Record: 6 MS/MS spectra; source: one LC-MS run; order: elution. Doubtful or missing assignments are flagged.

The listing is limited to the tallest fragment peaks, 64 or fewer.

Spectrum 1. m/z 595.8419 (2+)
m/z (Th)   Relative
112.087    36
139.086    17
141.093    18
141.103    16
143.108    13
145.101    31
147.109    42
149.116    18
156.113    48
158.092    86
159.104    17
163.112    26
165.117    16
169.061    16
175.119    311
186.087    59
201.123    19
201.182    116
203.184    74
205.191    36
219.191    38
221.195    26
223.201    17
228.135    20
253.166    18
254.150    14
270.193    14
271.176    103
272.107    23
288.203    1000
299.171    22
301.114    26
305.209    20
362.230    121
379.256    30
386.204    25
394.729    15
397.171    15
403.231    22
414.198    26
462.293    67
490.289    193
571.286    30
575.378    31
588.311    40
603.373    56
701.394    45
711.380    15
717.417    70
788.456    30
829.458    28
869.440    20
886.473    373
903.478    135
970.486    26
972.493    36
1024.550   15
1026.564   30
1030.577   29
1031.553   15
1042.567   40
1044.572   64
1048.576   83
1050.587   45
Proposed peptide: (itraq8)-GQLNADLR, probability 0.99
Peak assignments:
- 288.20: y2
- 886.47: b6-NH3
- 175.12: y1
- 490.29: b2
- 903.48: b6
- 362.23: b1
- 271.18: y2-NH3
- 158.09: y1-NH3
- 717.42: b4
- 462.29: a2
- 186.09: int. NA
- 603.37: b3
- 701.39: y6
- 588.31: y5
- 112.09: R-NH3 immonium
- 575.38: a3
- 571.29: y5-NH3
- 788.46: b5
- 829.46: y7
- 301.11: int. NAD
- 414.20: int. LNAD
- 386.20: y3-NH3
- 299.17: int. LNA
- 403.23: y3
- 228.14: int. LN
- 270.19: y2-H2O

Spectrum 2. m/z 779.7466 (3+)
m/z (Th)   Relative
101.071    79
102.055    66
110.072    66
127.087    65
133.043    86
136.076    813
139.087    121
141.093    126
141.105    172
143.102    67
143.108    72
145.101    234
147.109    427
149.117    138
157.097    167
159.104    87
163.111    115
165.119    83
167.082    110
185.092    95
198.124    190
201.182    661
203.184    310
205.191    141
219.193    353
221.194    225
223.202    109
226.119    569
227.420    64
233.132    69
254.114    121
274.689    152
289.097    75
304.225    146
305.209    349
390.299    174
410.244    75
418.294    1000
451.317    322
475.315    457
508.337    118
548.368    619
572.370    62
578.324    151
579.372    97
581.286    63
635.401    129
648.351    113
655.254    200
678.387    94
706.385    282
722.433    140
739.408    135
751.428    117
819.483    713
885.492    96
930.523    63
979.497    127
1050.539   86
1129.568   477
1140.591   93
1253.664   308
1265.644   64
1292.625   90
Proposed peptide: (itraq8)-LGPPSEEDYPQPSSPK(itraq8) at M+1, probability 0.99
Peak assignments:
- 418.29: b1
- 136.08: Y immonium
- 819.48: y5
- 548.37: y2
- 226.12: int. PQ
- 1129.57: b8
- 475.32: b2
- 305.21: whole tag
- 451.32: y1
- 655.25: int. PPSEED
- 198.12: int. PQ-CO
- 390.30: a1
- 157.10: int. PS-CO
- 274.69: y2 2+
- 722.43: y4
- 635.40: y3
- 167.08: int. PS-H2O
- 885.49: b6
- 185.09: int. PS
- 1292.63: b9
- 101.07: Q immonium
- 410.24: y5 2+
- 102.06: E immonium
- 930.52: y6-NH3
- 572.37: b3

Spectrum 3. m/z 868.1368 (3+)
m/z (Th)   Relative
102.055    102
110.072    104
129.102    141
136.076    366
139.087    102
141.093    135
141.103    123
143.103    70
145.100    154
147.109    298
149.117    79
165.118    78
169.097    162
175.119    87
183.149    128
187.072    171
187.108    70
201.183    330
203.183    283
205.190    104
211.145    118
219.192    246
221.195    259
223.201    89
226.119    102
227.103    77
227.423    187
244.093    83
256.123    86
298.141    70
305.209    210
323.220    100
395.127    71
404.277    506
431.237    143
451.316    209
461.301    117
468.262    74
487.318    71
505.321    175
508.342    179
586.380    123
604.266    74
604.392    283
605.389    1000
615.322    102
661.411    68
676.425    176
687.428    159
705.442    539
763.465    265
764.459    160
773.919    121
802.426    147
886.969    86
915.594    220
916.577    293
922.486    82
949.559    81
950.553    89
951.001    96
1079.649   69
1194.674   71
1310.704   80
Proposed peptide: (itraq8)-VTVTPIYDDGEGVSVSAPGK(itraq8) at M+3, probability 0.99
Peak assignments:
- 605.39: y3
- 705.44: b4
- 404.28: b1
- 136.08: Y immonium
- 604.39: b3
- 763.47: y5
- 305.21: whole tag
- 451.32: y1
- 508.34: y2
- 676.43: y4
- 505.32: b2
- 187.07: int. GE
- 169.10: int. AP
- 687.43: b4-H2O
- 183.15: int. PI-CO
- 141.10: int. AP-CO
- 586.38: b3-H2O
- 211.15: int. PI
- 102.06: E immonium
- 226.12: int. APG
- 244.09: int. GEG
- 949.56: y7
- 487.32: b2-H2O
- 187.11: int. VS

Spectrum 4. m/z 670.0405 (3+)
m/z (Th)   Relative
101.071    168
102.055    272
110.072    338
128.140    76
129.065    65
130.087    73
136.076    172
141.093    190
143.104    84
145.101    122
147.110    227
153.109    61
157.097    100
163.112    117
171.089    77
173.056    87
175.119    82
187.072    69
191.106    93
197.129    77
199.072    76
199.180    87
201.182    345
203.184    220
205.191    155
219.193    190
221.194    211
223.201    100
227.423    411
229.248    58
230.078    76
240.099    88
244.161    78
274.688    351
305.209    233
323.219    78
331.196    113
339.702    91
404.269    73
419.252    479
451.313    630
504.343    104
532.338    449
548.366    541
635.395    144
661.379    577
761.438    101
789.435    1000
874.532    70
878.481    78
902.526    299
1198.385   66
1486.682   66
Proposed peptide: (itraq8)-NLEQILN(deam)GGESPK(itraq8), probability 0.90
Peak assignments:
- 789.44: b4
- 451.31: y1
- 661.38: b3
- 548.37: y2
- 419.25: b1
- 532.34: b2
- 274.69: y2 2+
- 902.53: b5
- 102.06: E immonium
- 305.21: whole tag
- 101.07: Q immonium
- 635.40: y3
- 504.34: a2
- 761.44: a4
- 173.06: int. N(deam)G
- 878.48: y6
- 230.08: int. N(deam)GG
- 187.07: int. GE

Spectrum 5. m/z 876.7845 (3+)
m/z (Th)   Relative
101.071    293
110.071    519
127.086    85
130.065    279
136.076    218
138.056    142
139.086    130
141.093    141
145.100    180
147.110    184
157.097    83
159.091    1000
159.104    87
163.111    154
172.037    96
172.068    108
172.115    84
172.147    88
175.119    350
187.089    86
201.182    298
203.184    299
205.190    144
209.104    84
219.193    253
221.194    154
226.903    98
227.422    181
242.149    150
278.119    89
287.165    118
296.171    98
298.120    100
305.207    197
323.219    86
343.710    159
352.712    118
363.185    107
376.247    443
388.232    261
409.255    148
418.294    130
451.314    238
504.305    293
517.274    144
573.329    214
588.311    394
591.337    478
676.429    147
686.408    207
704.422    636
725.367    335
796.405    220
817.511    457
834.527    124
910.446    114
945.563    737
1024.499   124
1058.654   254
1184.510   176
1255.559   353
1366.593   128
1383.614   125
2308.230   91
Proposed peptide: (itraq8)-AQSLLQLWQAC(cam)NNAHAEAAAR at M+1, probability 0.99
Peak assignments:
- 159.09: W immonium
- 945.56: b6
- 704.42: b4
- 110.07: H immonium
- 591.34: b3
- 817.51: b5
- 376.25: b1
- 588.31: y6
- 1255.56: y12
- 175.12: y1
- 725.37: y7
- 101.07: Q immonium
- 504.31: b2
- 388.23: y4
- 1058.65: b7
- 796.41: y8
- 573.33: b3-H2O
- 686.41: b4-H2O
- 1184.51: y11
- 242.15: int. LQ
- 676.43: a4
- 517.27: y5
- 1366.59: y13-NH3
- 1383.61: y13
- 1024.50: y10
- 910.45: y9
- 363.19: y7 2+
- 209.10: int. AH

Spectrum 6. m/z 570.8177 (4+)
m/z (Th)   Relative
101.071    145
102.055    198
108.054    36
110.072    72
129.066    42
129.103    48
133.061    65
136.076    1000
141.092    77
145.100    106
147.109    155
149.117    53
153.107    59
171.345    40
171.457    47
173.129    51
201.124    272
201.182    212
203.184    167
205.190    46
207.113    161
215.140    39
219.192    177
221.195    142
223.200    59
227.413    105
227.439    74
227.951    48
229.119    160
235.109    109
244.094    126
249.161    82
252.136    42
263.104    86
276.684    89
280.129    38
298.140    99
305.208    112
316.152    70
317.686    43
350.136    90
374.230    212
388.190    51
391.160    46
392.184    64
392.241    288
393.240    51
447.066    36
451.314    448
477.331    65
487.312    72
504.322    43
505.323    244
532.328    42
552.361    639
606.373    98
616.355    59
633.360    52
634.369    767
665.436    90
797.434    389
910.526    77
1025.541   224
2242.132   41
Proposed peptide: (itraq8)-SLEYLDLSFN(deam)QITK(itraq8), probability 0.65; (itraq8)-SLEYLDLSFNQ(deam)ITK(itraq8), probability 0.15; (itraq8)-SLEYLDLSFNQITK(itraq8) at M+1, probability 0.05
The 1 Da shift has two readings: isotope or deamidation.
Peak assignments (first sequence):
- 136.08: Y immonium
- 634.37: b3
- 552.36: y2
- 451.31: y1
- 797.43: b4
- 392.24: b1
- 201.12: int. LS
- 505.32: b2
- 1025.54: b6
- 102.06: E immonium
- 229.12: int. LD
- 101.07: Q immonium
- 305.21: whole tag
- 606.37: a3
- 665.44: y3
- 276.68: y2 2+
- 910.53: b5
- 487.31: b2-H2O
- 477.33: a2
- 616.36: b3-H2O
- 173.13: int. LS-CO
- 391.16: int. FN(deam)Q

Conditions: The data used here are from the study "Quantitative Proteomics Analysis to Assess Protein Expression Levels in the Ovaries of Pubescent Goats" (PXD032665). The sample is from Capra hircus. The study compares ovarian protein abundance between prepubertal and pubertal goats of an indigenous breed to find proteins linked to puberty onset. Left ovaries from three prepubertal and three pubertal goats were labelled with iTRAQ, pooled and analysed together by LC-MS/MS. Experimental condition: strain: Anhui white goat; material: ovary; itraq mix: prepubertal and pubertal ovaries. The digesting enzyme was trypsin. What were the spectra measured on? Q Exactive HF.